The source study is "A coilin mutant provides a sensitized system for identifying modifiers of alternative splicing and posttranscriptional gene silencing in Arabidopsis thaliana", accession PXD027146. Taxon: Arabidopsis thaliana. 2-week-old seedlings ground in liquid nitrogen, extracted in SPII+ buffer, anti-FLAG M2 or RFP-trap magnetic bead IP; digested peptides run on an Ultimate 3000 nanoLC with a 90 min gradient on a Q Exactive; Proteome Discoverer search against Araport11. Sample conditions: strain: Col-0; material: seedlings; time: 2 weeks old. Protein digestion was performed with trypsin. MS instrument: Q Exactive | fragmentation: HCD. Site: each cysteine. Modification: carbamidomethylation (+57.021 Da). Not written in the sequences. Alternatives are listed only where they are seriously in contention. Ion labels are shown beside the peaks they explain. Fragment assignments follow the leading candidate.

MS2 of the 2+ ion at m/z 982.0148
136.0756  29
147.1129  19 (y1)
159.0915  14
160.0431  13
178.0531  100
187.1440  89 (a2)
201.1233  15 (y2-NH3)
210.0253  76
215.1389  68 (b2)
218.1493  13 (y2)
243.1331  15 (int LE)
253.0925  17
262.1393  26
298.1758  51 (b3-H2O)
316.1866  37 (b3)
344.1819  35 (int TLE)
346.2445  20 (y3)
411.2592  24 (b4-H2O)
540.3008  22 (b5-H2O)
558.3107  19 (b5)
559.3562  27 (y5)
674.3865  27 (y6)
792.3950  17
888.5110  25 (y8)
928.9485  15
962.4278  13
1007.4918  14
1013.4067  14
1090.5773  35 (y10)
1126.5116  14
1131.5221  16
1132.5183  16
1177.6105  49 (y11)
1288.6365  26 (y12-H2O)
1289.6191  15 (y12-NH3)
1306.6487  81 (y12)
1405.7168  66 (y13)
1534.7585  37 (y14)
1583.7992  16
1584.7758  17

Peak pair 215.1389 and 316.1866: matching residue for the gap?
Observed 101.0477, residue mass 101.0477, matched to threonine (T).

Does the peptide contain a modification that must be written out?
Nope.

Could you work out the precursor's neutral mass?
Neutral mass: 1962.015 Da; formula: (m/z − 1.00728) × 2.

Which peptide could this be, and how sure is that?
TITLEVESSDTIDNVKAK
Confidence in the match: very high

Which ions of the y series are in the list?
y1, y2, y3, y5, y6, y8, y10, y11, y12, y13 and y14.

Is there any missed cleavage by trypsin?
n = 1; after K16.